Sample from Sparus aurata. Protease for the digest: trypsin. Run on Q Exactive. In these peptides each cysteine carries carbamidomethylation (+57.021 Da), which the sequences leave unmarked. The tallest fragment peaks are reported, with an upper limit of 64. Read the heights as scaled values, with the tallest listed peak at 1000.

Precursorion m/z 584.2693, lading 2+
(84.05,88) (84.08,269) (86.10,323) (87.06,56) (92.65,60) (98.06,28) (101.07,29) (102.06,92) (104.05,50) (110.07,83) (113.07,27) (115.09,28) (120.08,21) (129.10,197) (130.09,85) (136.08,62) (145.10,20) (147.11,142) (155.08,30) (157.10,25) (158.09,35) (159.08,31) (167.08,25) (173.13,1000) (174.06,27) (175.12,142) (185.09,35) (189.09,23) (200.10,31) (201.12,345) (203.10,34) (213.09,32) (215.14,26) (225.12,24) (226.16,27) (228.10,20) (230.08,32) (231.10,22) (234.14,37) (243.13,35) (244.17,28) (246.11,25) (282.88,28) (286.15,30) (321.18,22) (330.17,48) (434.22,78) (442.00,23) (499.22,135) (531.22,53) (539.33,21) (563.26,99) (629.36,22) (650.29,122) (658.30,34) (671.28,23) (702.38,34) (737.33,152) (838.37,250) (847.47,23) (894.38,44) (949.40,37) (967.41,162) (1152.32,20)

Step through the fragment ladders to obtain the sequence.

Taking the precursor at m/z 584.2693 with its charge of 2+, we get a neutral mass of 1166.524 Da.

y series, C-terminal residue first, counted from water plus a proton (19.018):
y1 175.12: +156.10 = R
y3 434.22: +259.10 = a gap that fits C(+57.02) + V, or M + Q (order open)
y4 563.26: +129.04 = E
y5 650.29: +87.03 = S
y6 737.33: +87.04 = S
y7 838.37: +101.04 = T
y8 967.41: +129.04 = E
Remaining mass between the last y ion and MH+: 200.12 = a gap that fits L/I + S, or T + V (order open)

b ladder, read from the N-terminal end, beginning with a proton (1.007):
b2 201.12: +200.11 = a gap that fits L/I + S, or T + V (order open)
b3 330.17: +129.05 = E

Sequence with mass gaps: [gap 200.11]ETSSE[gap 259.10]R.

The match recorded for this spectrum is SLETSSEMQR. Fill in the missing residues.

SL accounts for the 200.11 gap (calc. 200.116).
MQ accounts for the 259.10 gap (calc. 259.099).
Its calculated mass is 1166.524 Da, and the precursor gives 1166.524.

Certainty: very high
Peaks accounted for: {"y1": 175.12, "y3": 434.22, "y4": 563.26, "y5": 650.29, "y6": 737.33, "y7": 838.37, "y8": 967.41, "b2": 201.12, "b3": 330.17, "y1-NH3": 158.09, "y2-NH3": 286.15, "y8-H2O": 949.40, "a2": 173.13, "internal-TS": 189.09, "internal-ET-CO": 203.10, "internal-ET-H2O": 213.09, "internal-LE-CO": 215.14, "internal-LE-H2O": 225.12, "internal-ET": 231.10, "internal-LE": 243.13, "Imm-E-H2O": 84.05, "Imm-L/I": 86.10, "Imm-Q": 101.07, "Imm-E": 102.06, "Imm-M": 104.05}